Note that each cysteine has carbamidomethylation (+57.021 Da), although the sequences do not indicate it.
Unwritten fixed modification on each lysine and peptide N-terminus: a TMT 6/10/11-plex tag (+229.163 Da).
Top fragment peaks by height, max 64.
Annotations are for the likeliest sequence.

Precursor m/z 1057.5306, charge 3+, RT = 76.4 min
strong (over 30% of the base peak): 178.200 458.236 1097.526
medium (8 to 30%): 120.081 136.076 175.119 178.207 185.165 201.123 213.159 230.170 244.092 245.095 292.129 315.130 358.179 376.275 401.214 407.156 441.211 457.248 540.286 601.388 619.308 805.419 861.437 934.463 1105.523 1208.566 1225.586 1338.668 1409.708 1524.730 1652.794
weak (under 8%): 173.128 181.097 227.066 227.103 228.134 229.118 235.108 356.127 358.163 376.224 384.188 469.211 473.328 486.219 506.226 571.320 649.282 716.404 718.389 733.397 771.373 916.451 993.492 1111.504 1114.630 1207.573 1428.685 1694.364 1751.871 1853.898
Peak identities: 175.119 [y1 +R] | 401.214 [y3 +PE] | 458.236 [y4 +G] | 571.320 [y5 +I] | 718.389 [y6 +F] | 805.419 [y7 +S] | 934.463 [y8 +E] | 1097.526 [y9 +Y] | 1225.586 [y10 +Q] | 1338.668 [y11 +L] | 1409.708 [y12 +A] | 1524.730 [y13 +D] | 1652.794 [y14 +Q] | 1751.871 [y15 +V] | 384.188 [y3-17] | 441.211 [y4-17] | 916.451 [y8-18] | 1207.573 [y10-18] | 1208.566 [y10-17] | 315.130 [internal QDA] | 358.163 [internal DIE] | 486.219 [internal QDIE] | 120.081 [immonium F] | 136.076 [immonium Y] | 230.170 [intact tag]
Interpretation: YQDIEPMIVTVQDALQYESFIGPER
Match confidence: high, 99%
Not ruled out: none
Modified residues: only the fixed ones
Calculated monoisotopic mass: 3169.5845 Da
Bond coverage: 14 of 24
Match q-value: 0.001
Observed mass: 3169.570 Da

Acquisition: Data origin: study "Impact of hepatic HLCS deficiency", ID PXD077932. The material is from Mus musculus. Experimental condition: run type: fraction series; material: liver; genotype: Hlcs floxed; time: 24 h fasted; tmt mix: eGFP-injected control and iCre-injected Hlcs liver knockout; fraction: 15. The protease here was trypsin. Acquired on Orbitrap Fusion Lumos with HCD.